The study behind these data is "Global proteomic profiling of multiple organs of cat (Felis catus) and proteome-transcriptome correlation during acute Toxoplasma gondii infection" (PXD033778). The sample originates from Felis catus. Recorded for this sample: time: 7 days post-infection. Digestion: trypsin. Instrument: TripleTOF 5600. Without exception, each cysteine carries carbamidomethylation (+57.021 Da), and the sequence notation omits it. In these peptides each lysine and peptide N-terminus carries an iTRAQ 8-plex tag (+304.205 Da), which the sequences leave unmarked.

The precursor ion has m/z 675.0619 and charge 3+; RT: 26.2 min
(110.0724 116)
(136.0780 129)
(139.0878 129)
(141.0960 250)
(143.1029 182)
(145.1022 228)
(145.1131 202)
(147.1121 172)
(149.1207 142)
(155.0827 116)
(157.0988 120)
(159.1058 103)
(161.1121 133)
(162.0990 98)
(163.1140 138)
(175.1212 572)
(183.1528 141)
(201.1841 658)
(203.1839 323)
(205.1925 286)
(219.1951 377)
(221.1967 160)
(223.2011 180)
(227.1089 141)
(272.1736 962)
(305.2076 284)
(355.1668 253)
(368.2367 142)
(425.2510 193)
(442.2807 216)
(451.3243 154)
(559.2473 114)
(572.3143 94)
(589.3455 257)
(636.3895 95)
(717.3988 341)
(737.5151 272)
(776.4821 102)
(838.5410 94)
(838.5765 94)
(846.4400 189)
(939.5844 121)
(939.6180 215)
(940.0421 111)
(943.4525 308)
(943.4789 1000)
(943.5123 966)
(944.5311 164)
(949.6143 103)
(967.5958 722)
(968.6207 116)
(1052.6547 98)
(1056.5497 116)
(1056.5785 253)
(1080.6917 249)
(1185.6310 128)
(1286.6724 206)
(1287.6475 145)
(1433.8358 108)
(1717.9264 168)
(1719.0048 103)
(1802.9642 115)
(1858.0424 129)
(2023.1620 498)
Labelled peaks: 175.12: y1 | 425.25: y4-17 | 442.28: y4 | 572.31: y5-17 | 589.35: y5 | 717.40: y6 | 737.52: b1 | 838.58: b2 | 846.44: y7 | 939.62: a3 | 943.51: y8 | 967.60: b3 | 1056.58: y9 | 1080.69: b4 | 1185.63: y10 | 1286.67: y11
Likeliest peptide: KTEIPEQFGPIR 0.99
Modified residues: only the fixed ones | Formula: C78[13C]14H151N23[15N]2O25 | Theoretical neutral mass: 2022.1723 Da | Precursor error: -4.2 ppm | Cleavages seen: 9 of 11 | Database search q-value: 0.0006 | Species: Felis catus | Neutral mass: 2022.164 Da | Order not shown by the fragments: G9-I11